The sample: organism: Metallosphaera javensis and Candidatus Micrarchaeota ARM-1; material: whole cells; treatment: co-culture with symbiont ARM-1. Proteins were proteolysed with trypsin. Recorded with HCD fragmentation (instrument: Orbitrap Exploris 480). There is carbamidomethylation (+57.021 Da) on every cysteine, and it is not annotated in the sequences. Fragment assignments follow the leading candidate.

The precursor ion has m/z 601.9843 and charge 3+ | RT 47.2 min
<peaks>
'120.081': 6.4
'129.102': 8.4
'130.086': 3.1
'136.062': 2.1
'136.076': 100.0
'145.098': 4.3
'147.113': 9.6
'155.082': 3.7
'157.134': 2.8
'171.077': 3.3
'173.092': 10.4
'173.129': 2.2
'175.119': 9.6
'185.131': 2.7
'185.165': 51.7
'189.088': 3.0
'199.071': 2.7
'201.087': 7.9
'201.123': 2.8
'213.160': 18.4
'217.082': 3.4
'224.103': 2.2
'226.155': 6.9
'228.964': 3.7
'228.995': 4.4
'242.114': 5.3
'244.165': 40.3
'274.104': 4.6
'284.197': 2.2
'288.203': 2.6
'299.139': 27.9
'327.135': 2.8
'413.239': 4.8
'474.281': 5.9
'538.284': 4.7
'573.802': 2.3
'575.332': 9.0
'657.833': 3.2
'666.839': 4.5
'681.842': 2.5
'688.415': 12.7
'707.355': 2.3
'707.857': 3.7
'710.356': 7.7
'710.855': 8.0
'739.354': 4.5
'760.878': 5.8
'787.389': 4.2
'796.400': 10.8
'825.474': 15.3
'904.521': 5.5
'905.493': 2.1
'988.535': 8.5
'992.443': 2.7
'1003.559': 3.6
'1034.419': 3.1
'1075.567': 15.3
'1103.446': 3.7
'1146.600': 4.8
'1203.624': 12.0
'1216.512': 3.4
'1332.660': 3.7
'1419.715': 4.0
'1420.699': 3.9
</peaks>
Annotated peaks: 175.119 y1 | 288.203 y2 | 474.281 y3 | 575.332 y4 | 688.415 y5 | 825.474 y6 | 413.239 y6++ | 988.535 y7 | 1075.567 y8 | 538.284 y8++ | 1146.600 y9 | 573.802 y9++ | 1203.624 y10 | 1332.660 y11 | 666.839 y11++ | 1419.715 y12 | 710.356 y12++ | 760.878 y13++ | 796.400 y14++ | 213.160 b2 | 284.197 b3 | 657.833 y11-H2O++ | 787.389 y14-H2O++ | 185.165 a2 | 145.098 internal AT-CO | 155.082 internal AT-H2O | 171.077 internal TS-H2O | 173.092 internal AT | 189.088 internal TS | 199.071 internal SE-H2O | 217.082 internal SE | 274.104 internal SEG | 136.076 Y immonium | 710.855 y12++ iso1
Sequence: VIATSEGASYHLTWLR
Assignment confidence: 0.99
Modifications: none; Theoretical neutral mass: 1802.9315 Da; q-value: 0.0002; Neutral mass: 1802.931 Da